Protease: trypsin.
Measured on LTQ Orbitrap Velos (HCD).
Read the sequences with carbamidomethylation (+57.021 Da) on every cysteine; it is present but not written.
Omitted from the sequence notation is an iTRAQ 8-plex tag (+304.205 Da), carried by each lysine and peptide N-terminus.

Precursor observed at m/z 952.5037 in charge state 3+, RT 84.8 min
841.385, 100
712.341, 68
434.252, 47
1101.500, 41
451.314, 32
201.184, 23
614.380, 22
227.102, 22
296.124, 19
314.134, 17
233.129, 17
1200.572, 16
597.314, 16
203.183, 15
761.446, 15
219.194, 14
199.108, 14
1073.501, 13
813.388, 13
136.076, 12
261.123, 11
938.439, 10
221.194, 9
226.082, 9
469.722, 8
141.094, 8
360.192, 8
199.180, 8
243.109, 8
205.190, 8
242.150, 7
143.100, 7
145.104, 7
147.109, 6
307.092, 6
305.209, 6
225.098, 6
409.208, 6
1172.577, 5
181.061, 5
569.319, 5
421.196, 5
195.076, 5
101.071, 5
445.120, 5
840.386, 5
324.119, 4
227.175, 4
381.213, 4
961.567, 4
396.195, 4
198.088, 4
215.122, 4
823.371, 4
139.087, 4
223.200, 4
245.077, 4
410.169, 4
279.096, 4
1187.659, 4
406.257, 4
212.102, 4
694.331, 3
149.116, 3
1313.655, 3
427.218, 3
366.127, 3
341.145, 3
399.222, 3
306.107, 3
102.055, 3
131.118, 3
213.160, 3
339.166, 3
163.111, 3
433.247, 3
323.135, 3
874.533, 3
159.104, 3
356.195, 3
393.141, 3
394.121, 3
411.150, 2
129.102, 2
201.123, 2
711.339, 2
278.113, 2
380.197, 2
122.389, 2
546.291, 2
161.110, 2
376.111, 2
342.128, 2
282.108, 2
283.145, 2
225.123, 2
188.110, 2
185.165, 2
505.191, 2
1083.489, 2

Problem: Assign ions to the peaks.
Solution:
841.385 b4
712.341 b3
434.252 b1
1101.500 b6
451.314 y1
614.380 y2
227.102 internal EP
296.124 internal PES-H2O
314.134 internal PES
233.129 internal PY-CO
1200.572 b7
597.314 b2
761.446 y3
199.108 internal EP-CO
1073.501 a6
813.388 a4
136.076 immonium Y
261.123 internal PY
938.439 b5
360.192 internal PYV
199.180 internal LL-CO
243.109 internal QN
242.150 internal LQ
305.209 intact tag
1172.577 a7
569.319 a2
101.071 immonium Q
324.119 internal DEP-H2O
227.175 internal LL
961.567 y5
823.371 b4-H2O
245.077 internal DE
279.096 internal YD
1187.659 y7
406.257 a1
212.102 internal NP
694.331 b3-H2O
1313.655 b8
427.218 internal PESL
341.145 internal NPE
102.055 immonium E
213.160 internal VL
323.135 internal NPE-H2O
874.533 y4
356.195 internal LQN
201.123 internal SL
342.128 internal DEP
185.165 internal VL-CO
505.191 internal YDEP
1083.489 b6-H2O

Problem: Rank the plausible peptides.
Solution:
#1 EYDEPYVLLQNPESLFYK: almost certain

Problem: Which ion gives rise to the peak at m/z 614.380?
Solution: Ion: y2. m/z: 614.380. Corresponds to the last 2 residues (YK), charge 1+.

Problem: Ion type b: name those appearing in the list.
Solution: b1, b2, b3, b4, b5, b6, b7 and b8.